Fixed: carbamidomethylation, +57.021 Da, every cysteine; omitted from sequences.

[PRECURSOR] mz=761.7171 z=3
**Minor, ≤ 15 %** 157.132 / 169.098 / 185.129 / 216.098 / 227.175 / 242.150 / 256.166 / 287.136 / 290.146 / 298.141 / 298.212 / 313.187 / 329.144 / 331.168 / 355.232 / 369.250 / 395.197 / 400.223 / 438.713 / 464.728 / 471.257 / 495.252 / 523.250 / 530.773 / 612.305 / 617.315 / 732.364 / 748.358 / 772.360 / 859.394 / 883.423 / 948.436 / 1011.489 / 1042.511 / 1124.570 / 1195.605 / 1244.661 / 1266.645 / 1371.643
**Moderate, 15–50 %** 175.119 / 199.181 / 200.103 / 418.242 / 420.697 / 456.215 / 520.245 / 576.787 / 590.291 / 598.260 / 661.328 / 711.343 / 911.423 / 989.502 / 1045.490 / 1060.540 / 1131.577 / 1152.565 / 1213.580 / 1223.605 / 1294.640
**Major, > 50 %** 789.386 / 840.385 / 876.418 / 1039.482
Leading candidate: [Gln->pyro-Glu]-QRNTDLEAQLAALSGAAGDKDR (0.99)
Mass error: +1.9 ppm
Explained intensity: 86%
Fragment ions: 175.119 [y1], 185.129 [LA internal], 200.103 [AQ internal], 216.098 [NT internal], 242.150 [QL internal], 256.166 [LAA internal], 287.136 [y5-NH3^2], 290.146 [y2], 313.187 [AQL internal], 329.144 [EAQ internal], 331.168 [y6^2], 369.250 [LAAL internal], 395.197 [y8^2], 418.242 [y3], 420.697 [b7^2], 438.713 [y9^2], 456.215 [b8^2], 495.252 [y10^2], 520.245 [b9^2], 530.773 [y11^2], 576.787 [b10^2], 590.291 [y5], 598.260 [b5], 612.305 [b11^2], 661.328 [y6], 711.343 [b6], 732.364 [y7], 772.360 [y8-NH3], 789.386 [y8], 840.385 [b7], 859.394 [y9-NH3], 876.418 [y9], 883.423 [a8], 911.423 [b8], 989.502 [y10], 1011.489 [a9], 1039.482 [b9], 1060.540 [y11], 1124.570 [a10], 1131.577 [y12], 1152.565 [b10], 1195.605 [a11], 1223.605 [b11], 1244.661 [y13], 1266.645 [a12], 1294.640 [b12]

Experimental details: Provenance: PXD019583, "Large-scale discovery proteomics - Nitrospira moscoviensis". The sample comes from Nitrospira moscoviensis. Sample details: strain: M-1; genome: NZ_CP011801.1; material: cells; medium: NOB mineral salts medium with nitrite; setting: membrane bioreactor, steady state; extract: membrane protein fraction (DDM solubilised). Protein cleavage by trypsin. The instrument used was Q Exactive.